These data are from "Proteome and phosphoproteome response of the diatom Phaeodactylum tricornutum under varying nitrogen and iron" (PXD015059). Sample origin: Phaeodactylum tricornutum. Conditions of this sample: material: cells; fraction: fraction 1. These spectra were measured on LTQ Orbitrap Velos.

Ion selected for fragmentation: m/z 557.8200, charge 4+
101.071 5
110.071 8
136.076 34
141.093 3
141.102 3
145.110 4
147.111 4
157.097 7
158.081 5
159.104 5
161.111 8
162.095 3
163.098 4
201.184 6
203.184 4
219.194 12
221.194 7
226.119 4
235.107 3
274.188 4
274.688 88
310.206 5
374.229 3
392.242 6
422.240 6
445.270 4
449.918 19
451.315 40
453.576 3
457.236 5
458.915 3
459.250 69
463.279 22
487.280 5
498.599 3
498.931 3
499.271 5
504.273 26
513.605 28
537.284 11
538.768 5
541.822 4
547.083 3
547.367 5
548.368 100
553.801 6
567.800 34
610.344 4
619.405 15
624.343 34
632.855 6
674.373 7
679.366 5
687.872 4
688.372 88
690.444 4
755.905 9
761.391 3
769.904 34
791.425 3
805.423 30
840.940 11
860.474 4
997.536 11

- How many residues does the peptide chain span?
  Residues: 15.

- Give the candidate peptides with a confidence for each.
  [iTRAQ8plex]-SAPQATHHLQYAAPK[iTRAQ8plex]
Reliability: almost certain, 99%
Other possibilities: none

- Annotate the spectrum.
  y2 548.368 | y2++ 274.688 | b10+++ 459.250 | y1 451.315 | b9++ 624.343 | b11++ 769.904 | imm. Y 136.076 | b8++ 567.800 | b12++ 805.423 | b11+++ 513.605 | b2 463.279 | y3 619.405 | b13++ 840.940 | b12+++ 537.284 | b7 997.536 | imm. H 110.071 | b1 392.242 | y3++ 310.206 | b7++ 499.271 | b10-H2O++ 679.366 | imm. Q 101.071 | b6 860.474 | y4 690.444 | b2-H2O 445.270 | internal PQ 226.119 | internal YA 235.107 | b11-NH3++ 761.391